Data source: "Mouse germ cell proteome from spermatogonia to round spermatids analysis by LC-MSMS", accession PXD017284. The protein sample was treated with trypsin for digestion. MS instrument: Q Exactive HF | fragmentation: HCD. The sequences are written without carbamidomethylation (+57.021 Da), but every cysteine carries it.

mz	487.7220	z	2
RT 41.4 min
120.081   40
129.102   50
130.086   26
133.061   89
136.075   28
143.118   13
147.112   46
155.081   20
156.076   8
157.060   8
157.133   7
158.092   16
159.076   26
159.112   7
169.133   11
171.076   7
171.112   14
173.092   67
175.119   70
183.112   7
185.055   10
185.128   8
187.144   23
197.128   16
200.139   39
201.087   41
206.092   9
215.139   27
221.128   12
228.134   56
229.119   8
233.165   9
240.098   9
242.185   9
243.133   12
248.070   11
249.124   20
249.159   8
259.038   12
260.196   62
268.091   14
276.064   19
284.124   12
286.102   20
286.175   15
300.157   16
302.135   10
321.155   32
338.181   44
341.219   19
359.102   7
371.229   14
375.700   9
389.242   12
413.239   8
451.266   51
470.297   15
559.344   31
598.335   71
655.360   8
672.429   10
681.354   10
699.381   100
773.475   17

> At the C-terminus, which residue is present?
The residue is arginine (R).

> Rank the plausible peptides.
DCTFIYR
ID confidence: 99%

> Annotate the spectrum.
120.081  F immonium
136.075  Y immonium
158.092  y1-NH3
175.119  y1
248.070  a2
276.064  b2
321.155  y2-NH3
338.181  y2
359.102  b3-H2O
451.266  y3
598.335  y4
699.381  y5

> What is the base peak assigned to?
You are looking at y5 at m/z 699.381, which corresponds to the last 5 residues (TFIYR), charge 1+.

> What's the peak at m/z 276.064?
Peak at m/z 276.064, assigned b2: the first 2 residues (DC), charge 1+.